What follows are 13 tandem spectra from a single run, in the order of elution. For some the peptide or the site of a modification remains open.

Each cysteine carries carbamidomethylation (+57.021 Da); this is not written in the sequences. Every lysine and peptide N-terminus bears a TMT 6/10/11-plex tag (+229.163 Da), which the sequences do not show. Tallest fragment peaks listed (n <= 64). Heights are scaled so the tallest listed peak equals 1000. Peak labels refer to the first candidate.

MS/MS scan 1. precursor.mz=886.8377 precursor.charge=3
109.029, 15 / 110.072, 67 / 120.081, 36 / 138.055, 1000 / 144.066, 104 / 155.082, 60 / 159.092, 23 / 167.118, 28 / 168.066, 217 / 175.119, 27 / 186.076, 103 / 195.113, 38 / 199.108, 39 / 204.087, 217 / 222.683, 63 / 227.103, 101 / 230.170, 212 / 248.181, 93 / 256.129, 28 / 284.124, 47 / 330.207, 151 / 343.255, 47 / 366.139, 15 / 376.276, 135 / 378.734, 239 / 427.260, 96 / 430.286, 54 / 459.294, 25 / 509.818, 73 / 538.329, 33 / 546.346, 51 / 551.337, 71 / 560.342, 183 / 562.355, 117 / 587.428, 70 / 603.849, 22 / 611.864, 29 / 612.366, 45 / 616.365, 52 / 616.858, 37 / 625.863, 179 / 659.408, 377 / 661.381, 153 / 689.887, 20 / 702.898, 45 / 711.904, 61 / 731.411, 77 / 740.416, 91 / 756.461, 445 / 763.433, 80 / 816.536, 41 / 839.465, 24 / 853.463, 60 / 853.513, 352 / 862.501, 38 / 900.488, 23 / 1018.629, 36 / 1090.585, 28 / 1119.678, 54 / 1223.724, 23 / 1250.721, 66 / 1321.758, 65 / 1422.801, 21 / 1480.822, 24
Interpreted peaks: 376.276 is y1, 562.355 is y2, 659.408 is y3, 330.207 is y3++, 756.461 is y4, 378.734 is y4++, 853.513 is y5, 427.260 is y5++, 587.428 is b1, 816.536 is b3, 459.294 is b4++, 1018.629 is b5, 509.818 is b5++, 1119.678 is b6, 560.342 is b6++, 1250.721 is b7, 625.863 is b7++, 1321.758 is b8, 661.381 is b8++, 1422.801 is b9, 711.904 is b9++, 740.416 is b10++, 853.463 is b12++, 551.337 is b6-H2O++, 616.858 is b7-H2O++, 702.898 is b9-H2O++, 731.411 is b10-H2O++, 155.082 is internal GP, 167.118 is internal PP-CO, 195.113 is internal PP, 199.108 is internal PE-CO, 227.103 is internal PE, 256.129 is internal TGP, 284.124 is internal GPE, 159.092 is imm(W), 230.170 is cleaved tag
Candidates, best first: {"KTQTTTMATGPEVPPPWK at M+1": "almost certain, 99%"}
Matched intensity: 60%; Bond coverage: 15 of 17

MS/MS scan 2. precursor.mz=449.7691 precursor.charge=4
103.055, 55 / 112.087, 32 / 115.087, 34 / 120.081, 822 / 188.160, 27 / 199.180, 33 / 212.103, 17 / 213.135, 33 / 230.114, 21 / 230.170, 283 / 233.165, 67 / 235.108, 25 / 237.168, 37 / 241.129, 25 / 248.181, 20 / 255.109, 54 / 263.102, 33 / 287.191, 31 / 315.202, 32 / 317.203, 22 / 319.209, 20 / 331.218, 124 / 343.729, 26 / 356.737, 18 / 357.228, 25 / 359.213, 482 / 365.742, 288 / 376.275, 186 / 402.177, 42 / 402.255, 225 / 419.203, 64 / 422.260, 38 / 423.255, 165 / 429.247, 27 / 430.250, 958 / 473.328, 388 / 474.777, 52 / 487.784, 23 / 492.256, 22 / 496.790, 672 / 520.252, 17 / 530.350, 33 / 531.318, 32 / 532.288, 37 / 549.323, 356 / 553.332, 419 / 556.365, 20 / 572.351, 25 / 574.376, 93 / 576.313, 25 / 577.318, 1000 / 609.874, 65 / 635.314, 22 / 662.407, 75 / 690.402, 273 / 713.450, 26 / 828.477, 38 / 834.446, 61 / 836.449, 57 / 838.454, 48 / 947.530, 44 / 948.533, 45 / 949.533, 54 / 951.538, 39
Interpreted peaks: 376.275 is y1, 473.328 is y2, 237.168 is y2++, 574.376 is y3, 365.742 is y4++, 423.255 is y5++, 496.790 is y6++, 553.332 is y7++, 609.874 is y8++, 359.213 is b1, 430.250 is b2, 577.318 is b3, 690.402 is b4, 556.365 is y3-H2O, 713.450 is y4-NH3, 356.737 is y4-H2O++, 357.228 is y4-NH3++, 828.477 is y5-NH3, 487.784 is y6-H2O++, 331.218 is a1, 402.255 is a2, 549.323 is a3, 662.407 is a4, 235.108 is internal FD-CO, 263.102 is internal FD, 419.203 is internal FDR, 520.252 is internal FDRT, 532.288 is internal LFDR, 112.087 is imm(R-NH3), 120.081 is imm(F), 230.170 is cleaved tag
Candidates, best first: {"EAFLLFDRTPK at M+1": "almost certain, 99%"}
Matched intensity: 86%; Bond coverage: 10 of 10

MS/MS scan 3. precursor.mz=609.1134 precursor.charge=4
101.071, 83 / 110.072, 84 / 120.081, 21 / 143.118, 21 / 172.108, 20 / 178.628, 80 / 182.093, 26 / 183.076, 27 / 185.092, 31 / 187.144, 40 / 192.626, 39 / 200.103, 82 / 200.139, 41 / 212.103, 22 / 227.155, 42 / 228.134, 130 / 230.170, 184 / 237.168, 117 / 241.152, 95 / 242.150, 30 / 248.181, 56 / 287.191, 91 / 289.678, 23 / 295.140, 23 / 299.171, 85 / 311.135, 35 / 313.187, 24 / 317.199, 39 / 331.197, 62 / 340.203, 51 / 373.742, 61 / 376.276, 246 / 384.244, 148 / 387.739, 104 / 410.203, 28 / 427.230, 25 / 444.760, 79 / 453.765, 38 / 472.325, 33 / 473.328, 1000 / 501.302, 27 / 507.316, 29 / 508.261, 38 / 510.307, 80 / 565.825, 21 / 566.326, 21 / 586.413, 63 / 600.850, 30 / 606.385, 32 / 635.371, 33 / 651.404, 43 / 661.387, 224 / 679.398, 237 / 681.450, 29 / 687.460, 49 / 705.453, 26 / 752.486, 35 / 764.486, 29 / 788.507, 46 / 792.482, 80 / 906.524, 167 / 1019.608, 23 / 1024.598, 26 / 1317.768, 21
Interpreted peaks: 376.276 is y1, 473.328 is y2, 237.168 is y2++, 586.413 is y3, 687.460 is y4, 788.507 is y5, 287.191 is b1, 384.244 is b2, 679.398 is b5, 792.482 is b6, 906.524 is b7, 1019.608 is b8, 1317.768 is b11, 661.387 is b5-H2O, 651.404 is a5, 764.486 is a6, 172.108 is internal QA-CO, 200.103 is internal QA, 200.139 is internal LN-CO, 228.134 is internal LN, 242.150 is internal LQ, 299.171 is internal QAV, 313.187 is internal LQA, 427.230 is internal NLQA, 101.071 is imm(Q), 230.170 is cleaved tag
Candidates, best first: {"GPPPTLNLQAVQAQTTLPK at M+1": "almost certain, 98%"}
Matched intensity: 67%; Bond coverage: 12 of 18

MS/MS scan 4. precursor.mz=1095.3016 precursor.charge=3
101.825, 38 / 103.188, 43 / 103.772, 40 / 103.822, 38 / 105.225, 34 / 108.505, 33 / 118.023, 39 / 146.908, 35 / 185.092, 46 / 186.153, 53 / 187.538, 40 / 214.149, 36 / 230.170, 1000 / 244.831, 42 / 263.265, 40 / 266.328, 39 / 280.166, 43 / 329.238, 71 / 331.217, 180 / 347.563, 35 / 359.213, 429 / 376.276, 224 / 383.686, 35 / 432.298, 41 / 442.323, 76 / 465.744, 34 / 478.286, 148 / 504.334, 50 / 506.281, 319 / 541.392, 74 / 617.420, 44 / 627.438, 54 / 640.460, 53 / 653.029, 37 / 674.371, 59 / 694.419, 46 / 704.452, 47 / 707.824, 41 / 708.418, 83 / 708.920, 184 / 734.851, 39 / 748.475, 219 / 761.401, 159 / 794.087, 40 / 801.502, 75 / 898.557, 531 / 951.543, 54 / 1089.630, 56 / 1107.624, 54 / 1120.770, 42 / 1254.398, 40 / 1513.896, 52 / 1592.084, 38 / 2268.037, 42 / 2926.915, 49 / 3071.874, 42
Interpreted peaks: 376.276 is y1, 504.334 is y2, 617.420 is y3, 704.452 is y4, 801.502 is y5, 898.557 is y6, 359.213 is b1, 506.281 is b2, 674.371 is b4, 761.401 is b5, 708.418 is b9++, 331.217 is a1, 478.286 is a2, 185.092 is internal SP, 230.170 is cleaved tag, 708.920 is b9++ iso1
Candidates, best first: {"EFPASPSIKPVTTSLAQTAPPSLQK at M+1": "about even, 60%", "EFPASPSIKPVTTSLAQ[Deamidated]TAPPSLQK": "less likely, 30%"}
Deamidation and a 13C precursor both add about 1 Da.

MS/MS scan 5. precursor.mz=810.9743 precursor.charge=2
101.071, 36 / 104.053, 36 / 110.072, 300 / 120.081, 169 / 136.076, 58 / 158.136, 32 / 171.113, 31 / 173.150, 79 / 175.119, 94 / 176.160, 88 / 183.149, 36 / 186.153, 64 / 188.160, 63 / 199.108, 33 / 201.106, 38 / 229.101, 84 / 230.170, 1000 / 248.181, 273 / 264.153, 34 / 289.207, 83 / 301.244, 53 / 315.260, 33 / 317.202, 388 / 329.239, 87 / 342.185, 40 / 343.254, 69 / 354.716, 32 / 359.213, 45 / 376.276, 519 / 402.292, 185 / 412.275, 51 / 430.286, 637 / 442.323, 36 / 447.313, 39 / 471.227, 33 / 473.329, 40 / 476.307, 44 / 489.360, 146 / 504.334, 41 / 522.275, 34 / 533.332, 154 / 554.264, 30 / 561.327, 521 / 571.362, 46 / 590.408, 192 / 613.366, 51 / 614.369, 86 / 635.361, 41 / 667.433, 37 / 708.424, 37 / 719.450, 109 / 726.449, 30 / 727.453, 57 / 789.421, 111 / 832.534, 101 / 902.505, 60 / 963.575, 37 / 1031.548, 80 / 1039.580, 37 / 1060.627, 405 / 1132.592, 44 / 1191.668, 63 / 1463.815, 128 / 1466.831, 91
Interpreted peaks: 376.276 is y1, 489.360 is y2, 590.408 is y3, 719.450 is y4, 832.534 is y5, 963.575 is y6, 1060.627 is y7, 1191.668 is y8, 317.202 is b1, 430.286 is b2, 561.327 is b3, 789.421 is b5, 902.505 is b6, 1031.548 is b7, 1132.592 is b8, 412.275 is b2-H2O, 289.207 is a1, 402.292 is a2, 533.332 is a3, 201.106 is internal MP-CO, 229.101 is internal MP, 342.185 is internal LMP, 471.227 is internal PMLE, 104.053 is imm(M), 230.170 is cleaved tag
Candidates, best first: {"SLMPMLETLK": "almost certain, 99%"}
Precursor error: -3.4 ppm; Matched intensity: 66%; Bond coverage: 9 of 9; Cleavage: one end was not made by the enzyme

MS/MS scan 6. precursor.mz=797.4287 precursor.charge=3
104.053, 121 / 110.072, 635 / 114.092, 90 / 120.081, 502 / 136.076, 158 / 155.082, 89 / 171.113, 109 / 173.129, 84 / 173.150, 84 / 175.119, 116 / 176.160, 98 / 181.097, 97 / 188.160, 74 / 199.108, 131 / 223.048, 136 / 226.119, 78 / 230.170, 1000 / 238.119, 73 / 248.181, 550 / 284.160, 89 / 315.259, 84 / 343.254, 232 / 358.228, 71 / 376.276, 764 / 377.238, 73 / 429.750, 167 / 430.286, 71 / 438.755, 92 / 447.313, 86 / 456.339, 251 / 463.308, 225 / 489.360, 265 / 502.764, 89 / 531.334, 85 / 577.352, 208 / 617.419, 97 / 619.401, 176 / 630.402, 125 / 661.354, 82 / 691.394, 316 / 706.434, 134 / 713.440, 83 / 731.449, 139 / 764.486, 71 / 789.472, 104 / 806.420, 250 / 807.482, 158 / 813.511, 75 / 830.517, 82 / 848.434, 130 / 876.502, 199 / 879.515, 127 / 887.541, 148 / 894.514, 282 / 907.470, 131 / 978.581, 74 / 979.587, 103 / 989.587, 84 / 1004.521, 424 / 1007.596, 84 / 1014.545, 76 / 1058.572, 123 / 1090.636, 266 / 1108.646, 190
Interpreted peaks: 376.276 is y1, 463.308 is y2, 577.352 is y3, 691.394 is y4, 806.420 is y5, 907.470 is y6, 1004.521 is y7, 502.764 is y7++, 343.254 is b1, 456.339 is b2, 619.401 is b3, 706.434 is b4, 807.482 is b5, 894.514 is b6, 1007.596 is b7, 1108.646 is b8, 789.472 is b5-H2O, 876.502 is b6-H2O, 989.587 is b7-H2O, 1090.636 is b8-H2O, 315.259 is a1, 171.113 is internal PT-CO, 181.097 is internal PT-H2O, 199.108 is internal PT, 104.053 is imm(M), 120.081 is imm(F), 136.076 is imm(Y), 230.170 is cleaved tag
Candidates, best first: {"LIYSTSLTMFPTN[Deamidated]NNSK": "highly likely, 95%"}
Precursor error: +1.6 ppm; Matched intensity: 59%; Bond coverage: 15 of 16

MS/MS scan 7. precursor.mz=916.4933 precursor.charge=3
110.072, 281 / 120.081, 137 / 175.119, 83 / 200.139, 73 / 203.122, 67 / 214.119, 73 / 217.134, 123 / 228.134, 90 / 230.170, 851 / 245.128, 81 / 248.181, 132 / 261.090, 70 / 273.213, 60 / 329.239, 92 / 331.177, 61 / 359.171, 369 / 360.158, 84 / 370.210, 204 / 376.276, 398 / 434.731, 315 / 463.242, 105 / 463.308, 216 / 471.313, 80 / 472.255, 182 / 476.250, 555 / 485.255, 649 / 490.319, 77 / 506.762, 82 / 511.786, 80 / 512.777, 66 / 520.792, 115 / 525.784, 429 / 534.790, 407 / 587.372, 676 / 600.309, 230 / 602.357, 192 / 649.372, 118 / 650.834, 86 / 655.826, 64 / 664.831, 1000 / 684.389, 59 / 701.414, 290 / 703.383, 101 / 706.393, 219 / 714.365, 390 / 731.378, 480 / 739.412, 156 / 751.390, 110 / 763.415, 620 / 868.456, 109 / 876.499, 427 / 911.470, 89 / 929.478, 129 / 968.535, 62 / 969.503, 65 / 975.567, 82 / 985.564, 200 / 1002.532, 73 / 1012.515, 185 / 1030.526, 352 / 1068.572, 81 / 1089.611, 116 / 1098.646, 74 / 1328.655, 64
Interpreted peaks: 376.276 is y1, 463.308 is y2, 649.372 is y4, 706.393 is y5, 763.415 is y6, 876.499 is y7, 975.567 is y8, 1089.611 is y9, 471.313 is b3, 602.357 is b4, 739.412 is b5, 370.210 is b5++, 868.456 is b6, 434.731 is b6++, 969.503 is b7, 485.255 is b7++, 1068.572 is b8, 534.790 is b8++, 600.309 is b9++, 1328.655 is b10, 664.831 is b10++, 714.365 is b11++, 476.250 is b7-H2O++, 525.784 is b8-H2O++, 655.826 is b10-H2O++, 1012.515 is b17-NH3++, 273.213 is a1, 214.119 is internal VN, 228.134 is internal LGG, 261.090 is internal ME, 360.158 is internal VME, 110.072 is imm(H), 230.170 is cleaved tag
Candidates, best first: {"ALGMHETVMEVMVNVLGGGESK at M+1": "highly likely, 90%"}
Matched intensity: 65%; Bond coverage: 17 of 21

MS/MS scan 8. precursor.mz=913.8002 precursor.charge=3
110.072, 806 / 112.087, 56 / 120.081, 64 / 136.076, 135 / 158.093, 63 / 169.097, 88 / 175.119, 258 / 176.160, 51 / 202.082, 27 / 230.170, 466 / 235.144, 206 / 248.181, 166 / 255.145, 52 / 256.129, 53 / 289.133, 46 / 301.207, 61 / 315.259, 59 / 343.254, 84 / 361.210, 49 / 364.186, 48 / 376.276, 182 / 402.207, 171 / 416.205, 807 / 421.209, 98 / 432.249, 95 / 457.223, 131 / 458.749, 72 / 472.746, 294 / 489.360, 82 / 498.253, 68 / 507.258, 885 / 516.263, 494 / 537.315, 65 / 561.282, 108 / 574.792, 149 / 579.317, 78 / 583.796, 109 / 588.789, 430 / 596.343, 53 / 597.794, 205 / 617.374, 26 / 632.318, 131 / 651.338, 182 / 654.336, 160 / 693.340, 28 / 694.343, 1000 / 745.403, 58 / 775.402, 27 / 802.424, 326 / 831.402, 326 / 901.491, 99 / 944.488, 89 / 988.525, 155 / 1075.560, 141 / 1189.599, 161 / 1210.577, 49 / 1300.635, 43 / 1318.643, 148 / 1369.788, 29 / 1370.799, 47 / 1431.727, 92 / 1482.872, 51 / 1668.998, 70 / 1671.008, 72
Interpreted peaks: 175.119 is y1, 561.282 is y5, 632.318 is y6, 745.403 is y7, 802.424 is y8, 901.491 is y9, 988.525 is y10, 1075.560 is y11, 1189.599 is y12, 1318.643 is y13, 1431.727 is y14, 301.207 is b1, 432.249 is b2, 579.317 is b3, 694.343 is b4, 831.402 is b5, 416.205 is b5++, 944.488 is b6, 472.746 is b6++, 516.263 is b7++, 597.794 is b8++, 654.336 is b9++, 775.402 is b11++, 158.093 is y1-NH3, 289.133 is y2-NH3, 457.223 is y4-NH3, 1300.635 is y13-H2O, 507.258 is b7-H2O++, 588.789 is b8-H2O++, 169.097 is internal PA, 202.082 is internal NS, 256.129 is internal ASP, 364.186 is internal LSY, 110.072 is imm(H), 112.087 is imm(R-NH3), 120.081 is imm(F), 136.076 is imm(Y), 230.170 is cleaved tag
Candidates, best first: {"AMFDHLSYLLENSSVGLASPAMR at M+1": "almost certain, 99%"}
Matched intensity: 79%; Bond coverage: 19 of 22

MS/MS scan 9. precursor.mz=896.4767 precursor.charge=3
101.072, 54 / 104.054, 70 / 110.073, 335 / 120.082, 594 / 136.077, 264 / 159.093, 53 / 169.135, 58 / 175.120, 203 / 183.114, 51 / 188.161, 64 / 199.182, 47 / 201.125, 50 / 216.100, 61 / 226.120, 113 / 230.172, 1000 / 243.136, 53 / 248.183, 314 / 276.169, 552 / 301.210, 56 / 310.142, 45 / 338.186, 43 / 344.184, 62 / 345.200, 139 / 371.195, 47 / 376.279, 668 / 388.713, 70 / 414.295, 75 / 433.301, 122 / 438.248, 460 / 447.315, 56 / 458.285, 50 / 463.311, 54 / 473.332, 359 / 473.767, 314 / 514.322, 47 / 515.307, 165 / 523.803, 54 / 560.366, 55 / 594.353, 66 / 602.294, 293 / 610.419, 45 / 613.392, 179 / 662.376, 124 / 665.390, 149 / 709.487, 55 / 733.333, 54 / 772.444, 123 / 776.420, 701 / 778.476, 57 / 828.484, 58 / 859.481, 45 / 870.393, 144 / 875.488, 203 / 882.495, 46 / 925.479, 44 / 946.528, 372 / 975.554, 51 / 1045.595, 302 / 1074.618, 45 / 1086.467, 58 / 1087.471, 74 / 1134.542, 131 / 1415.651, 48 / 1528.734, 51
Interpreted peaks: 175.120 is y1, 276.169 is y2, 602.294 is y5, 733.333 is y6, 870.393 is y7, 1086.467 is y9, 345.200 is b1, 458.285 is b2, 515.307 is b3, 662.376 is b4, 776.420 is b5, 875.488 is b6, 946.528 is b7, 1045.595 is b8, 183.114 is internal LS-H2O, 201.125 is internal LS, 216.100 is internal TN, 104.054 is imm(M), 110.073 is imm(H), 120.082 is imm(F), 230.172 is cleaved tag, 1087.471 is y9 iso1
Candidates, best first: {"DIGFNVAVLLTNLSEHMPNDTR at M+2": "more likely than not, 70%", "DIGFNVAVLLTN[Deamidated]LSEHMPNDTR at M+1": "less likely, 20%"}
Deamidation and a 13C precursor both add about 1 Da.

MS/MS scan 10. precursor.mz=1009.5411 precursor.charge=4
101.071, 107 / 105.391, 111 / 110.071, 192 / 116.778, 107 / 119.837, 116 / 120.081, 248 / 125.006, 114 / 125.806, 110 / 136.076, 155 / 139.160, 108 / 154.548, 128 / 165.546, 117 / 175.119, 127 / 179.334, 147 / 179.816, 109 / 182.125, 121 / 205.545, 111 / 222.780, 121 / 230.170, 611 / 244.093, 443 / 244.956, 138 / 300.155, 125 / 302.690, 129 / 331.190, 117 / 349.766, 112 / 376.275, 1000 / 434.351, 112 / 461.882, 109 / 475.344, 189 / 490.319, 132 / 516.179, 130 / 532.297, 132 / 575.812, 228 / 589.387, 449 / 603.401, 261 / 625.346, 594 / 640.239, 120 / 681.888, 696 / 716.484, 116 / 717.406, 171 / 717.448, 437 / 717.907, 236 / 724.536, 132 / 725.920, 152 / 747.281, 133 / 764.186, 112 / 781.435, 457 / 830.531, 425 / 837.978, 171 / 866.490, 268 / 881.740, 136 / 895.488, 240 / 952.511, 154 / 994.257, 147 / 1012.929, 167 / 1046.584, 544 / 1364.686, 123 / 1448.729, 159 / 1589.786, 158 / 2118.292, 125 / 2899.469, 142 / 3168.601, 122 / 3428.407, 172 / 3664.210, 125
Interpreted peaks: 376.275 is y1, 475.344 is y2, 589.387 is y3, 866.490 is y5, 532.297 is b5++, 575.812 is b6++, 625.346 is b7++, 681.888 is b8++, 717.406 is b9++, 781.435 is b10++, 837.978 is b11++, 895.488 is b12++, 952.511 is b13++, 300.155 is internal LAD, 101.071 is imm(Q), 120.081 is imm(F), 136.076 is imm(Y), 230.170 is cleaved tag, 717.907 is b9++ iso1
Candidates, best first: {"KSEMESVLAQLDNYGQQELADLFVNYNVK at M+2": "highly likely, 85%"}
Matched intensity: 46%; Bond coverage: 13 of 28

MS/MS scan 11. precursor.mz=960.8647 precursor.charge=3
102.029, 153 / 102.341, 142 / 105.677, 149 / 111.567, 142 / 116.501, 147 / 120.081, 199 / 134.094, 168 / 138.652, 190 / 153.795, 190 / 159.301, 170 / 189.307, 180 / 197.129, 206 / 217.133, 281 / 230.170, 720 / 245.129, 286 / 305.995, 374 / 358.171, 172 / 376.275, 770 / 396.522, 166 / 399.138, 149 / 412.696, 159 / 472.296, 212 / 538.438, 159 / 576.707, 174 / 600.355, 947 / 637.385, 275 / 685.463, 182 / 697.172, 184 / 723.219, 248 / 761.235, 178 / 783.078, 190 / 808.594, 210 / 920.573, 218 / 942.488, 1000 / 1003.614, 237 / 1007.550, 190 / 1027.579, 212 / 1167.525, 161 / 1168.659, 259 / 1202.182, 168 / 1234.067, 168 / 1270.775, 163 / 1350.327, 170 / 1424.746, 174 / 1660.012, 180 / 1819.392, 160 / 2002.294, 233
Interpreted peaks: 376.275 is y1, 637.385 is y3, 920.573 is y6, 472.296 is b2, 600.355 is b3, 942.488 is b6, 1168.659 is b8, 1003.614 is y7-CH4SO, 120.081 is imm(F), 230.170 is cleaved tag
Candidates, best first: {"LEQPMNLIPFVETAM[Oxidation]GLLNFK at M+1": "highly likely, 90%"}
Matched intensity: 41%; Bond coverage: 7 of 20

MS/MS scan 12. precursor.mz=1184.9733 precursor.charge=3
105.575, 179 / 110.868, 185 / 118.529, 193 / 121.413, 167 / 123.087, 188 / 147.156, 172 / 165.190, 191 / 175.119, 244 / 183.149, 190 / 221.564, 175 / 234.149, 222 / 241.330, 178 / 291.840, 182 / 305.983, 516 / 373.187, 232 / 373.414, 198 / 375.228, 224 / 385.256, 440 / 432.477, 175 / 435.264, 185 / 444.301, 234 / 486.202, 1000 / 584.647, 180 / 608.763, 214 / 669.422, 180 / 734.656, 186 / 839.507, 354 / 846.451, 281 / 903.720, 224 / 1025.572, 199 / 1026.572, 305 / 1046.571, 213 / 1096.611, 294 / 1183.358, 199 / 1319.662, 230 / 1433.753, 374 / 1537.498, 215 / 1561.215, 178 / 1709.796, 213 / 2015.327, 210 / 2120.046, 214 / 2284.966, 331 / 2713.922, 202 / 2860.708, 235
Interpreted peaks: 175.119 is y1, 385.256 is y3, 839.507 is y7, 1025.572 is y9, 1096.611 is y10, 444.301 is b2, 846.451 is b5, 1046.571 is b7, 1319.662 is b10, 486.202 is internal PLCD, 1026.572 is y9 iso1
Candidates, best first: {"ITWSELSESGLPLCDVVINLAGENILNPLR at M+1": "highly likely, 85%"}
Matched intensity: 35%; Bond coverage: 9 of 29

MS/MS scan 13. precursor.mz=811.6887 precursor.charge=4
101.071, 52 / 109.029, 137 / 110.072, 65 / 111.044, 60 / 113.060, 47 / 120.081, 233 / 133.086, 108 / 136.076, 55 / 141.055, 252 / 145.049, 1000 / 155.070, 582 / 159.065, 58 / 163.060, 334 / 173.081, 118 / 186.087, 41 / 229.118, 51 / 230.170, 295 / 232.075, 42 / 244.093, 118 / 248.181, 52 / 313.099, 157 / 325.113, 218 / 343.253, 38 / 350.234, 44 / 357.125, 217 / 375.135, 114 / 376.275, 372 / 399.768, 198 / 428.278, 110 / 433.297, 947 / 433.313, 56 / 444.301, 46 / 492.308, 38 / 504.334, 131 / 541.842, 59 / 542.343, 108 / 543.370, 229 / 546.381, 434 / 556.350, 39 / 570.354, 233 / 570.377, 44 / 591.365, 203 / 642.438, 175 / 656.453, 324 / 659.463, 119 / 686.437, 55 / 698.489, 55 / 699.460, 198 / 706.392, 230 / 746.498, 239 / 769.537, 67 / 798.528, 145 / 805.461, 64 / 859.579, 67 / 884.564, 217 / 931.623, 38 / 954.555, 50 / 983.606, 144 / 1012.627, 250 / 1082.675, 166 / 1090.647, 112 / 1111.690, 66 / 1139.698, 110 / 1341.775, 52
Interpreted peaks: 376.275 is y1, 433.297 is y2, 504.334 is y3, 591.365 is y4, 706.392 is y5, 805.461 is y6, 343.253 is b1, 543.370 is b3, 656.453 is b4, 769.537 is b5, 884.564 is b6, 1012.627 is b7, 1111.690 is b8, 375.135 is internal MQD, 101.071 is imm(Q), 120.081 is imm(F), 136.076 is imm(Y), 230.170 is cleaved tag
Candidates, best first: {"LSILLDQVAEMQDELSYFLVDSAGK at M+1": "almost certain, 98%"}
Matched intensity: 36%; Bond coverage: 13 of 24

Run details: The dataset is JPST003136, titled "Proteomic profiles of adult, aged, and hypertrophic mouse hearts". organism=Mus musculus. Sample conditions: strain: C57BL/6J; material: heart left ventricle. The proteins had been digested by trypsin. How were the spectra acquired? On Q Exactive, using HCD.